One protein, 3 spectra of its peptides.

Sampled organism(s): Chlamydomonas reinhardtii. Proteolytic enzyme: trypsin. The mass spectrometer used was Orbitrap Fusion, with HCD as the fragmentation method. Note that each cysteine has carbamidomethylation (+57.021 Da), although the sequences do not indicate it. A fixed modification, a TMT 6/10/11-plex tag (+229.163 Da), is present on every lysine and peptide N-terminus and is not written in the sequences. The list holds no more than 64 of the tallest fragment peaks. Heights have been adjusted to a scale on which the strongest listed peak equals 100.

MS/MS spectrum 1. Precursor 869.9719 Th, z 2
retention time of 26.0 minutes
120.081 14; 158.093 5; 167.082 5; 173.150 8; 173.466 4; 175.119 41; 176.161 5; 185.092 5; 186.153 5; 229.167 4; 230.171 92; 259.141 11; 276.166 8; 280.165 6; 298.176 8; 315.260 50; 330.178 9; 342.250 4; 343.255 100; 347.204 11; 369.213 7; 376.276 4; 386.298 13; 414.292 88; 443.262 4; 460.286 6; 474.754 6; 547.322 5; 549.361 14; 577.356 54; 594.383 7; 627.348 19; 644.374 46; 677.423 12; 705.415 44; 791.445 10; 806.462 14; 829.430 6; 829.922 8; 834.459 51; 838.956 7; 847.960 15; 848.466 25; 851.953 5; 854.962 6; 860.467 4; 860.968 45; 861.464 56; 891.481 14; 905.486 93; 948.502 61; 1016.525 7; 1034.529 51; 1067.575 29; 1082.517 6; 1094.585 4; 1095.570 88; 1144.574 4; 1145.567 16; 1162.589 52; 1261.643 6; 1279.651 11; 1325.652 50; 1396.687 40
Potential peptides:
1. LAYQEGGFPSLATR, probability 99%
Peaks accounted for:
m/z 120.081: Imm-F
m/z 158.093: y1-NH3
m/z 167.082: int. PS-H2O
m/z 175.119: y1
m/z 185.092: int. PS
m/z 230.171: tag ion
m/z 259.141: y2-NH3
m/z 276.166: y2
m/z 280.165: int. PSL-H2O
m/z 298.176: int. PSL
m/z 315.260: a1
m/z 330.178: y3-NH3
m/z 343.255: b1
m/z 347.204: y3
m/z 369.213: int. PSLA
m/z 386.298: a2
m/z 414.292: b2
m/z 443.262: y4-NH3
m/z 460.286: y4
m/z 547.322: y5
m/z 549.361: a3
m/z 577.356: b3
m/z 627.348: y6-NH3
m/z 644.374: y6
m/z 677.423: a4
m/z 705.415: b4
m/z 791.445: y7
m/z 806.462: a5
m/z 834.459: b5
m/z 848.466: y8
m/z 860.968: prec-H2O 2+
m/z 861.464: prec-NH3 2+
m/z 891.481: b6
m/z 905.486: y9
m/z 948.502: b7
m/z 1016.525: y10-H2O
m/z 1034.529: y10
m/z 1067.575: a8
m/z 1095.570: b8
m/z 1144.574: y11-H2O
m/z 1145.567: y11-NH3
m/z 1162.589: y11
m/z 1261.643: b10-H2O
m/z 1279.651: b10
m/z 1325.652: y12
m/z 1396.687: y13

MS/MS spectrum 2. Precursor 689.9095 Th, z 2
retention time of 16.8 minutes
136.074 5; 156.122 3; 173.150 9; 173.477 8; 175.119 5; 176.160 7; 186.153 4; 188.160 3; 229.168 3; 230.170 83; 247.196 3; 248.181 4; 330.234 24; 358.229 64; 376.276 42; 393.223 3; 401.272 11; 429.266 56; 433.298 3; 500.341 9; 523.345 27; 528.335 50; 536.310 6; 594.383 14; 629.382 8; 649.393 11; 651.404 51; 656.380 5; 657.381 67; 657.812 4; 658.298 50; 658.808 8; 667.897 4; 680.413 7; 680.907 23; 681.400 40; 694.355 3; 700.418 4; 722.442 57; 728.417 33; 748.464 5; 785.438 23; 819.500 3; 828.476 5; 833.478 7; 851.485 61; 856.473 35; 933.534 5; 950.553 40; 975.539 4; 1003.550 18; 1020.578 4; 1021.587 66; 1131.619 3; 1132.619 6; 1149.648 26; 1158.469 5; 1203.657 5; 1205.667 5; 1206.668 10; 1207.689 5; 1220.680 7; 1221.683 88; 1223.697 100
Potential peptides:
1. QAVEAGAFK, probability 99%
Peaks accounted for:
m/z 230.170: tag ion
m/z 330.234: a1
m/z 358.229: b1
m/z 376.276: y1
m/z 401.272: a2
m/z 429.266: b2
m/z 500.341: a3
m/z 523.345: y2
m/z 528.335: b3
m/z 594.383: y3
m/z 629.382: a4
m/z 651.404: y4
m/z 657.381: b4
m/z 680.907: prec-H2O 2+
m/z 681.400: prec-NH3 2+
m/z 700.418: a5
m/z 722.442: y5
m/z 728.417: b5
m/z 785.438: b6
m/z 828.476: a7
m/z 833.478: y6-H2O
m/z 851.485: y6
m/z 856.473: b7
m/z 933.534: y7-NH3
m/z 950.553: y7
m/z 1003.550: b8
m/z 1021.587: y8

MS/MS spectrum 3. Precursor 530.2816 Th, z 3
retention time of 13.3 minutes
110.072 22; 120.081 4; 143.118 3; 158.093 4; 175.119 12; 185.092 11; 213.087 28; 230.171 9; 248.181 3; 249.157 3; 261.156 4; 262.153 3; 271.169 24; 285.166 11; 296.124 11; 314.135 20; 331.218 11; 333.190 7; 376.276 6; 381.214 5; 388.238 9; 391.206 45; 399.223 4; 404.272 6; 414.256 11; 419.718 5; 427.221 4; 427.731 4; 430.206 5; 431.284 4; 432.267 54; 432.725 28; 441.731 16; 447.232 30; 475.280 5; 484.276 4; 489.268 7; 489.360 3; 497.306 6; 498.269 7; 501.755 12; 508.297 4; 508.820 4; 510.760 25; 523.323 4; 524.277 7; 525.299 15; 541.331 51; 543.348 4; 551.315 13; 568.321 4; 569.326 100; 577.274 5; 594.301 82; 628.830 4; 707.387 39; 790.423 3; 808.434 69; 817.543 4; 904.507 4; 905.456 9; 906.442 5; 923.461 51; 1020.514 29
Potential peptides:
1. TTHPDTLFNASR, probability 99%
Peaks accounted for:
m/z 110.072: Imm-H
m/z 120.081: Imm-F
m/z 158.093: y1-NH3
m/z 175.119: y1
m/z 185.092: int. PD-CO
m/z 213.087: int. PD
m/z 230.171: tag ion
m/z 262.153: y2
m/z 285.166: b3 2+
m/z 296.124: int. PDT-H2O
m/z 314.135: int. PDT
m/z 331.218: b1
m/z 333.190: y3
m/z 391.206: b5 2+
m/z 404.272: a2
m/z 414.256: b2-H2O
m/z 427.221: int. PDTL
m/z 430.206: y4-NH3
m/z 432.267: b2
m/z 432.725: b6-H2O 2+
m/z 441.731: b6 2+
m/z 447.232: y4
m/z 489.268: b7-H2O 2+
m/z 498.269: b7 2+
m/z 501.755: y9-H2O 2+
m/z 510.760: y9 2+
m/z 524.277: prec-H2O 3+
m/z 541.331: a3
m/z 551.315: b3-H2O
m/z 569.326: b3
m/z 577.274: y5-NH3
m/z 594.301: y5
m/z 628.830: b9 2+
m/z 707.387: y6
m/z 790.423: y7-H2O
m/z 808.434: y7
m/z 905.456: y8-H2O
m/z 906.442: y8-NH3
m/z 923.461: y8
m/z 1020.514: y9

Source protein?
Intraflagellar transport protein 122 homolog (IFT122, H9CTG6).

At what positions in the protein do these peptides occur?
LAYQEGGFPSLATR (829-842), TTHPDTLFNASR (919-930), QAVEAGAFK (958-966).

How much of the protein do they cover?
They cover 35 of 1239 residues (3%).